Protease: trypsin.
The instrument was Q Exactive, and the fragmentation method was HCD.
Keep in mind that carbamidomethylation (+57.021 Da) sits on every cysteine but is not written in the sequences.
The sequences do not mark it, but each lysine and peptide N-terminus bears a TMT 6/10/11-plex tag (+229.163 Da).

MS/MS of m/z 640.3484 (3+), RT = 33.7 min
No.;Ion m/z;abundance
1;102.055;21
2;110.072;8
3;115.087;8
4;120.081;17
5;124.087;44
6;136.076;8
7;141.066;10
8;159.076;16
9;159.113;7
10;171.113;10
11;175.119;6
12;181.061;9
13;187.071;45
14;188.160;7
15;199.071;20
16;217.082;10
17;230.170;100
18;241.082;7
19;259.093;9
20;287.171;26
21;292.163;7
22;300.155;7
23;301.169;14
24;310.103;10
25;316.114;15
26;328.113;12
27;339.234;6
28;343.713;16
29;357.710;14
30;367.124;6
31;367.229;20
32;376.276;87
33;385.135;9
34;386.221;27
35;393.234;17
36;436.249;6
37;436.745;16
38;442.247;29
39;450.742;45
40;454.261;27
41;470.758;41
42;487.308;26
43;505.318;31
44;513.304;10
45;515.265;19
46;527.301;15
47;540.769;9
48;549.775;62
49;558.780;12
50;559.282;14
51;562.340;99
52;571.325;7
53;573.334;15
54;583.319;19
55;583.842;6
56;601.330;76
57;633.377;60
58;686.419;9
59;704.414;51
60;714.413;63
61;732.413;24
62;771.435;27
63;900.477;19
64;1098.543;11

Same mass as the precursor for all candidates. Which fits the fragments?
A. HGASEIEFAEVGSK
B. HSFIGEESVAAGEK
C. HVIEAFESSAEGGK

B
The number of matched b and y ions is 2 for A, 17 for B and 2 for C.

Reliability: confident
Fragment matches:
102.055 imm E
110.072 imm H
120.081 imm F
159.076 int(GE-CO)
171.113 int(IG)
187.071 int(GE)
199.071 int(ES-H2O)
217.082 int(ES)
230.170 whole tag
241.082 int(EE-H2O)
259.093 int(EE)
292.163 b3-H2O++
300.155 int(IGE)
301.169 b3++
316.114 int(GEE)
339.234 a1
357.710 b4++
367.229 b1
376.276 y1
386.221 b5++
436.249 b2-H2O
450.742 b6++
454.261 b2
487.308 y2-H2O
505.318 y2
515.265 b7++
549.775 b8-H2O++
558.780 b8++
559.282 b8++ isotope
562.340 y3
573.334 a3
583.319 b3-H2O
601.330 b3
633.377 y4
686.419 a4
704.414 y5
714.413 b4
771.435 b5
900.477 b6
1098.543 b8-H2O